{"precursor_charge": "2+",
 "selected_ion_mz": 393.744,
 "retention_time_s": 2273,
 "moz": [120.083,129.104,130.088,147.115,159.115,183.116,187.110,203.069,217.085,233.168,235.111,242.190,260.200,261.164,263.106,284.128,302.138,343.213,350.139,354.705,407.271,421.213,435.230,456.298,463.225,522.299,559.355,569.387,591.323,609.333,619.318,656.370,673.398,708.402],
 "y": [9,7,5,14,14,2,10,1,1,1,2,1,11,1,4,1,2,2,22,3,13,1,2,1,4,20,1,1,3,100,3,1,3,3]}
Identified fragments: {"y1": 147.12, "y2": 260.20, "y5": 559.36, "y6": 673.40, "y1-17": 130.09, "y6-17": 656.37}
First choice: LNAVELK [fair] or INVDVVK [speculative]

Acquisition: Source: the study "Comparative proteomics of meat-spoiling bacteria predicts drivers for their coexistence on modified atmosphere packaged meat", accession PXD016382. Sample details: material: bacterial cells; medium: meat simulation medium; time: exponential growth phase. Protease: trypsin. Setup: Q Exactive HF-X, HCD.